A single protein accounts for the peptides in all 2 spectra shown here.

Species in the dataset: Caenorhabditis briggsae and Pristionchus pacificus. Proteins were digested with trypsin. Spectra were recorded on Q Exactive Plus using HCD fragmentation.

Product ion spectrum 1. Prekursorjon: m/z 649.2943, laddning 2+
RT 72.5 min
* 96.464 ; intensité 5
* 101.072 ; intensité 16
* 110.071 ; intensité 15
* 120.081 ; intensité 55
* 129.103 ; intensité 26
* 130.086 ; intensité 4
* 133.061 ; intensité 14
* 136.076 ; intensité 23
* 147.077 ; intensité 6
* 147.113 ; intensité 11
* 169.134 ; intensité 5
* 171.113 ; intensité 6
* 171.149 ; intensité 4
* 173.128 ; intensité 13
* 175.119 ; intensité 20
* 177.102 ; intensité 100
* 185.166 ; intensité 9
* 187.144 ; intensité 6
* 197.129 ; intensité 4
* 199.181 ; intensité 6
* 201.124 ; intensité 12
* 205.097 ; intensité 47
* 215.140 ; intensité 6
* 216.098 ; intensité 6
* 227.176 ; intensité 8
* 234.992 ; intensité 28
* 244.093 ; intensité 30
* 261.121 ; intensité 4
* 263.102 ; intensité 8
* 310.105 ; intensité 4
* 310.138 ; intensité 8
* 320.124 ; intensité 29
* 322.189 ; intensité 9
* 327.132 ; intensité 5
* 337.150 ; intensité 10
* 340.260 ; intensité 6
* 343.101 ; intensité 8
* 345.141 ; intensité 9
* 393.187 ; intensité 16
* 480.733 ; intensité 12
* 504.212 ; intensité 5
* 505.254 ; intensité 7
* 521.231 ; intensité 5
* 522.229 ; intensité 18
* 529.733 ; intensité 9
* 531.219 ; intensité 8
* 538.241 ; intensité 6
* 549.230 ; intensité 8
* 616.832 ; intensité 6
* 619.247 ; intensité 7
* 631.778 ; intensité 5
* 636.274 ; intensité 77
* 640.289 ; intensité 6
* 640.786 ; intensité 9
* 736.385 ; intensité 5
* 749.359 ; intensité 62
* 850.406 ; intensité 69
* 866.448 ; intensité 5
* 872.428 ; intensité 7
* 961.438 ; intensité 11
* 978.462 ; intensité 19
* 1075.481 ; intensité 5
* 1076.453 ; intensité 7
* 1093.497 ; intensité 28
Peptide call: GFDQTINEW[+31.9898]R [fairly high]
Peak assignments:
* 96.464 ; intensité 5 none
* 101.072 ; intensité 16 imm. Q
* 110.071 ; intensité 15 none
* 120.081 ; intensité 55 imm. F
* 129.103 ; intensité 26 none
* 130.086 ; intensité 4 none
* 133.061 ; intensité 14 none
* 136.076 ; intensité 23 none
* 147.077 ; intensité 6 none
* 147.113 ; intensité 11 none
* 169.134 ; intensité 5 none
* 171.113 ; intensité 6 none
* 171.149 ; intensité 4 none
* 173.128 ; intensité 13 none
* 175.119 ; intensité 20 y(1)
* 177.102 ; intensité 100 a(2)
* 185.166 ; intensité 9 none
* 187.144 ; intensité 6 internal TI-CO
* 197.129 ; intensité 4 internal TI-H2O
* 199.181 ; intensité 6 none
* 201.124 ; intensité 12 none
* 205.097 ; intensité 47 b(2)
* 215.140 ; intensité 6 internal TI
* 216.098 ; intensité 6 internal DQ-CO
* 227.176 ; intensité 8 none
* 234.992 ; intensité 28 none
* 244.093 ; intensité 30 internal DQ
* 261.121 ; intensité 4 none
* 263.102 ; intensité 8 internal FD
* 310.105 ; intensité 4 none
* 310.138 ; intensité 8 none
* 320.124 ; intensité 29 b(3)
* 322.189 ; intensité 9 none
* 327.132 ; intensité 5 internal DQT-H2O
* 337.150 ; intensité 10 none
* 340.260 ; intensité 6 none
* 343.101 ; intensité 8 none
* 345.141 ; intensité 9 internal DQT
* 393.187 ; intensité 16 y(2)
* 480.733 ; intensité 12 y(7)-H2O++
* 504.212 ; intensité 5 none
* 505.254 ; intensité 7 none
* 521.231 ; intensité 5 none
* 522.229 ; intensité 18 y(3)
* 529.733 ; intensité 9 none
* 531.219 ; intensité 8 b(5)-H2O
* 538.241 ; intensité 6 y(8)-H2O++
* 549.230 ; intensité 8 b(5)
* 616.832 ; intensité 6 none
* 619.247 ; intensité 7 y(4)-NH3
* 631.778 ; intensité 5 none
* 636.274 ; intensité 77 y(4)
* 640.289 ; intensité 6 parent-H2O++
* 640.786 ; intensité 9 parent-NH3++
* 736.385 ; intensité 5 none
* 749.359 ; intensité 62 y(5)
* 850.406 ; intensité 69 y(6)
* 866.448 ; intensité 5 none
* 872.428 ; intensité 7 none
* 961.438 ; intensité 11 y(7)-NH3
* 978.462 ; intensité 19 y(7)
* 1075.481 ; intensité 5 y(8)-H2O
* 1076.453 ; intensité 7 none
* 1093.497 ; intensité 28 y(8)

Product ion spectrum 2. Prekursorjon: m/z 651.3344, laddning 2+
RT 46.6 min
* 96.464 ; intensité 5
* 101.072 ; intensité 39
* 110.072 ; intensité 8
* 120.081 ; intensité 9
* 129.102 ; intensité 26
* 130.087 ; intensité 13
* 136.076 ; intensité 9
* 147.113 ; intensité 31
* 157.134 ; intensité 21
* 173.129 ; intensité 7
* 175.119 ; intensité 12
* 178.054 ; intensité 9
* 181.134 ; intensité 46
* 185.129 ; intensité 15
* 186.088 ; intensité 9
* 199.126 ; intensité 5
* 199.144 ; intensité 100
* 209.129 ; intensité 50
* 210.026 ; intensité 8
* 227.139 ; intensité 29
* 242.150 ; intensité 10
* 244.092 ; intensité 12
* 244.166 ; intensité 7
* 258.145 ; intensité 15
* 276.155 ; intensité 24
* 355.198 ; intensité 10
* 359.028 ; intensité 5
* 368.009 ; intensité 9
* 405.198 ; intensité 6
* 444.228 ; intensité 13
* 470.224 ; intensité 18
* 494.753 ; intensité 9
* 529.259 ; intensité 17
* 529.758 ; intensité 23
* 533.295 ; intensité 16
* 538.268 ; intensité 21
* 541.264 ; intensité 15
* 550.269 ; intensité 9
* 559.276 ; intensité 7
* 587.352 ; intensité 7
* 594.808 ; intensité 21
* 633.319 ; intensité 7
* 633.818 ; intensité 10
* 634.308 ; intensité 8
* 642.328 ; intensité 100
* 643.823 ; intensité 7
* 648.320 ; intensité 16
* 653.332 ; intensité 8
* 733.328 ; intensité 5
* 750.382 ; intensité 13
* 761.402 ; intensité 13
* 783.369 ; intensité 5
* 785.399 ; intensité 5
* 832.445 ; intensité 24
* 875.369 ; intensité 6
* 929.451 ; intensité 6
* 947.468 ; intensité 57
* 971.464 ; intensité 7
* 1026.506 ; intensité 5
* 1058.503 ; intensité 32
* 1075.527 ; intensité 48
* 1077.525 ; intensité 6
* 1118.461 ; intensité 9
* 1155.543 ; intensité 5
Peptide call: [+42.0106]-ALQDALDKEEK [fairly high]
Peak assignments:
* 96.464 ; intensité 5 none
* 101.072 ; intensité 39 imm. Q
* 110.072 ; intensité 8 none
* 120.081 ; intensité 9 none
* 129.102 ; intensité 26 y(1)-H2O
* 130.087 ; intensité 13 y(1)-NH3
* 136.076 ; intensité 9 none
* 147.113 ; intensité 31 y(1)
* 157.134 ; intensité 21 internal AL-CO
* 173.129 ; intensité 7 none
* 175.119 ; intensité 12 none
* 178.054 ; intensité 9 none
* 181.134 ; intensité 46 none
* 185.129 ; intensité 15 internal AL
* 186.088 ; intensité 9 none
* 199.126 ; intensité 5 none
* 199.144 ; intensité 100 a(2)
* 209.129 ; intensité 50 b(2)-H2O
* 210.026 ; intensité 8 none
* 227.139 ; intensité 29 b(2)
* 242.150 ; intensité 10 internal LQ
* 244.092 ; intensité 12 internal QD
* 244.166 ; intensité 7 none
* 258.145 ; intensité 15 y(2)-H2O
* 276.155 ; intensité 24 y(2)
* 355.198 ; intensité 10 b(3)
* 359.028 ; intensité 5 none
* 368.009 ; intensité 9 none
* 405.198 ; intensité 6 y(3)
* 444.228 ; intensité 13 none
* 470.224 ; intensité 18 b(4)
* 494.753 ; intensité 9 none
* 529.259 ; intensité 17 y(9)-H2O++
* 529.758 ; intensité 23 y(9)-NH3++
* 533.295 ; intensité 16 y(4)
* 538.268 ; intensité 21 y(9)++
* 541.264 ; intensité 15 b(5)
* 550.269 ; intensité 9 none
* 559.276 ; intensité 7 none
* 587.352 ; intensité 7 none
* 594.808 ; intensité 21 y(10)++
* 633.319 ; intensité 7 none
* 633.818 ; intensité 10 none
* 634.308 ; intensité 8 none
* 642.328 ; intensité 100 parent-H2O++
* 643.823 ; intensité 7 none
* 648.320 ; intensité 16 y(5)
* 653.332 ; intensité 8 none
* 733.328 ; intensité 5 none
* 750.382 ; intensité 13 none
* 761.402 ; intensité 13 y(6)
* 783.369 ; intensité 5 none
* 785.399 ; intensité 5 none
* 832.445 ; intensité 24 y(7)
* 875.369 ; intensité 6 none
* 929.451 ; intensité 6 y(8)-H2O
* 947.468 ; intensité 57 y(8)
* 971.464 ; intensité 7 none
* 1026.506 ; intensité 5 b(9)
* 1058.503 ; intensité 32 y(9)-NH3
* 1075.527 ; intensité 48 y(9)
* 1077.525 ; intensité 6 none
* 1118.461 ; intensité 9 none
* 1155.543 ; intensité 5 b(10)

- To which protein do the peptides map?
  Unc-54 (WBGene00117763, A0A2A6B7G8, Pristionchus pacificus).